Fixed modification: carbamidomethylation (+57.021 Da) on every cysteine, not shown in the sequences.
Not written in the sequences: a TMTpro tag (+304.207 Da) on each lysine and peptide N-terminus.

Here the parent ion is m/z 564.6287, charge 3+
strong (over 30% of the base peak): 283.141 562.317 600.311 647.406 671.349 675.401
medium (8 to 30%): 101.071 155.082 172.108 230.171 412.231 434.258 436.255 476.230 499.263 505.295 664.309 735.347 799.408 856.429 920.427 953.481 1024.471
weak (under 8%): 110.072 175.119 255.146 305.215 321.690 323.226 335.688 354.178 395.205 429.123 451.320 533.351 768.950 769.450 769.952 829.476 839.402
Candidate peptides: {"EAGLPGQATSPM(ox)GR": 0.99}
Mods: oxidation on M12
Formula: C64[13C]7H119N19[15N]2O24S
Monoisotopic mass: 1690.8633 Da
Mass error: +0.6 ppm
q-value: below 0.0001
From protein: Atypical kinase COQ8A, mitochondrial (Coq8a, Q60936)
Location: 124-137
Protein's organism: Mus musculus
Stretches of unproven order: T9-S10, P11-G13
Peak assignments: [(175.119, "y1"), (476.230, "y4"), (664.309, "y6"), (735.347, "y7"), (920.427, "y9"), (434.258, "b1"), (505.295, "b2"), (562.317, "b3"), (675.401, "b4"), (829.476, "b6"), (412.231, "y4-CH4SO"), (499.263, "y5-CH4SO"), (600.311, "y6-CH4SO"), (671.349, "y7-CH4SO"), (799.408, "y8-CH4SO"), (856.429, "y9-CH4SO"), (953.481, "y10-CH4SO"), (647.406, "a4"), (155.082, "int PG"), (283.141, "int PGQ"), (354.178, "int PGQA"), (101.071, "imm(Q)"), (305.215, "whole tag")]

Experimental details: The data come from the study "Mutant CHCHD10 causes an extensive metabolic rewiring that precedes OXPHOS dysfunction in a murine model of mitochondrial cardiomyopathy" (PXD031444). Sample organism: Mus musculus. Experimental condition: material: heart. Digested with trypsin. Acquisition: HCD on Orbitrap Fusion Lumos.